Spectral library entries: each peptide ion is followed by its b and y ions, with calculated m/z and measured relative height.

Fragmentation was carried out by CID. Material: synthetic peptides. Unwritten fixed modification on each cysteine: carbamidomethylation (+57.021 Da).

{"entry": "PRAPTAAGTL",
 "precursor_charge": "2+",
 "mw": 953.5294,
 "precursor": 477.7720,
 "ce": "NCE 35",
 "peak_mz": [233.150, 254.161, 290.171, 325.198, 333.190, 361.701, 412.225, 422.251, 429.246, 432.245, 523.299, 533.293, 594.336, 630.346, 665.373, 701.383, 722.394, 823.442, 857.484],
 "int": [11, 8, 8, 4, 4, 14, 100, 1, 1, 4, 8, 1, 28, 3, 48, 9, 35, 16, 1],
 "assignment": ["y(2)", "b(2)", "y(3)", "b(3)", "b(7)(2+)", "b(8)(2+)", "b(9)(2+)", "b(4)", "y(9)(2+)", "y(5)", "b(5)", "y(6)", "b(6)", "y(7)", "b(7)", "y(8)", "b(8)", "b(9)", "y(9)"]}

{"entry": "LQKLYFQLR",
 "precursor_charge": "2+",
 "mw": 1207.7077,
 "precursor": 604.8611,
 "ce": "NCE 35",
 "peak_mz": [175.119, 242.150, 242.168, 282.169, 288.203, 370.245, 397.234, 416.262, 420.242, 461.263, 483.329, 484.290, 548.319, 563.330, 646.392, 726.393, 793.461, 839.477, 921.519, 967.572, 1034.603, 1095.631],
 "int": [3, 24, 24, 1, 5, 11, 1, 9, 1, 1, 39, 100, 10, 33, 11, 91, 6, 81, 2, 53, 5, 1],
 "assignment": ["y(1)", "b(2)", "b(4)(2+)", "y(4)(2+)", "y(2)", "b(3)", "b(6)(2+)", "y(3)", "y(6)(2+)", "b(7)(2+)", "b(4)", "y(7)(2+)", "y(8)(2+)", "y(4)", "b(5)", "y(5)", "b(6)", "y(6)", "b(7)", "y(7)", "b(8)", "y(8)"]}

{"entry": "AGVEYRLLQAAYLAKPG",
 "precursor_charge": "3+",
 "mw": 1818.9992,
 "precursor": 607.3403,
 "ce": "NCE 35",
 "peak_mz": [173.092, 228.134, 243.158, 301.187, 324.689, 357.177, 360.208, 372.224, 395.727, 451.758, 459.756, 485.308, 515.788, 520.240, 551.306, 572.840, 586.825, 648.372, 650.890, 668.356, 676.341, 719.409, 724.898, 732.422, 760.417, 789.425, 790.446, 796.943, 824.464, 846.478, 902.509, 918.504, 1030.568, 1031.588, 1101.605, 1172.642, 1335.706, 1448.790, 1519.827],
 "int": [3, 1, 1, 13, 1, 1, 1, 7, 1, 2, 1, 8, 7, 1, 12, 2, 20, 20, 1, 14, 1, 4, 15, 2, 100, 1, 4, 3, 96, 1, 2, 2, 1, 1, 1, 3, 1, 1, 1],
 "assignment": ["y(2)", "b(3)", "y(5)(2+)", "y(3)", "y(6)(2+)", "b(4)", "y(7)(2+)", "y(4)", "y(8)(2+)", "b(8)(2+)", "y(9)(2+)", "y(5)", "b(9)(2+)", "b(5)", "b(10)(2+)", "y(11)(2+)", "b(11)(2+)", "y(6)", "y(12)(2+)", "b(12)(2+)", "b(6)", "y(7)", "b(13)(2+)", "y(13)(2+)", "b(14)(2+)", "b(7)", "y(8)", "y(14)(2+)", "b(15)(2+)", "y(15)(2+)", "b(8)", "y(9)", "b(9)", "y(10)", "b(10)", "b(11)", "b(12)", "b(13)", "b(14)"]}